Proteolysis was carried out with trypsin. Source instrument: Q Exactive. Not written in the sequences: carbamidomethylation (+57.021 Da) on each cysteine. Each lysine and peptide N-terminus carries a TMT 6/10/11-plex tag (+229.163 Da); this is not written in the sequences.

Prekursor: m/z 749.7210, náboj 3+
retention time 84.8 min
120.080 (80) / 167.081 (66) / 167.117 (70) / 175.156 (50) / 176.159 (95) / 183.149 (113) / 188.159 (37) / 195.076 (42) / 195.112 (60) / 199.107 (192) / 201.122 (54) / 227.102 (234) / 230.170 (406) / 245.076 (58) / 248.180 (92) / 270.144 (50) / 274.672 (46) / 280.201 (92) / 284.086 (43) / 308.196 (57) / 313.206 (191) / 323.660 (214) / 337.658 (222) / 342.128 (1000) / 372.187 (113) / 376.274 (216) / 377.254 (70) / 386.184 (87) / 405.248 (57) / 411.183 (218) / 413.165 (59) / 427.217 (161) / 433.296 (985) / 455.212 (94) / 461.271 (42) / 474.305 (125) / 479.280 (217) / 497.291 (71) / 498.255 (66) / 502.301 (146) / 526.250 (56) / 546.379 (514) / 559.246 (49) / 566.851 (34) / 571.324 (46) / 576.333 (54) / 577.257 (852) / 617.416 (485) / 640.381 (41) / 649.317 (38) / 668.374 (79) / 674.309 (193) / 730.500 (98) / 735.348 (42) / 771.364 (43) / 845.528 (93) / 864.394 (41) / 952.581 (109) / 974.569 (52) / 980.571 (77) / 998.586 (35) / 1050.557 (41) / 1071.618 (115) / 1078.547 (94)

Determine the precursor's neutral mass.
2246.141 Da, from (m/z − 1.00728) × 3.

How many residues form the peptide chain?
It has 16 residues.

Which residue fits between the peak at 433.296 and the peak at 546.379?
The separation is 113.083, consistent with leucine or isoleucine (L/I) at residue mass 113.084.

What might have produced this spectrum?
1) T[Phospho]PS[Phospho]PPPPIPEDIALGK 99%

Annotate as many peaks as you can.
376.274: y1 +K | 433.296: y2 +G | 546.379: y3 +L | 617.416: y4 +A | 730.500: y5 +I | 845.528: y6 +D | 974.569: y7 +E | 1071.618: y8 +P | 411.183: b1 +T[Phospho] | 577.257: b3-H3PO4 | 674.309: b4-H3PO4 | 771.364: b5-H3PO4 | 1078.547: b8-H3PO4 | 167.117: PP-CO internal | 195.112: PP internal | 199.107: PE-CO internal | 227.102: PE internal | 245.076: ED internal | 308.196: PPI internal | 342.128: PED internal | 405.248: PPPI internal | 455.212: IPED internal | 502.301: PPPPI internal | 526.250: PEDIA internal | 649.317: PPIPED internal | 230.170: cleaved tag

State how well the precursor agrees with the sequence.
m/z (calc) = 749.7208; error = +0.2 ppm.

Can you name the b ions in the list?
b1.

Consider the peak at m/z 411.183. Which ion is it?
m/z 411.183 is due to b1, that is, the first residue (T), charge 1+.

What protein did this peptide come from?
Zinc finger CCCH domain-containing protein 13 (ZC3H13, Q5T200), residues 263 to 278.